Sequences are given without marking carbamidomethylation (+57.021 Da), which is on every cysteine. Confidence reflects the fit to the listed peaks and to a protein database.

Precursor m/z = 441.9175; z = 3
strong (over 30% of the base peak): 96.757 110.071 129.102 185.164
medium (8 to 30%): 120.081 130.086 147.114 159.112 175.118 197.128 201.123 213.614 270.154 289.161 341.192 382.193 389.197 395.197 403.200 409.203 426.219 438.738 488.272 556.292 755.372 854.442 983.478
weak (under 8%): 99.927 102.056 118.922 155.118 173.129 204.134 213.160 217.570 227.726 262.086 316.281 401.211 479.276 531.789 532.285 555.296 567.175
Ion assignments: 175.118 y1 +R; 289.161 y2 +N; 426.219 y3 +H; 213.614 y3^2; 270.154 y4^2 +I; 755.372 y6 +TD; 854.442 y7 +V; 983.478 y8 +E; 556.292 y9^2 +K; 213.160 b2 +IV; 185.164 a2; 102.056 imm E; 110.071 imm H
Best candidate: IVKEVTDIHNR
Probability: 99%
Other candidates: none
Mods: none; Precursor error: +0.0 ppm; Intensity explained: 37%; Protein: PPM-type phosphatase domain-containing protein (TRIADDRAFT_52773, B3RKA5); Location: 339-349; Observed mass: 1322.731 Da

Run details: The sample analysed here came from Trichoplax sp. H2. Experimental condition: material: whole animals. Enzyme: trypsin. MS/MS on Q Exactive, fragmentation by HCD.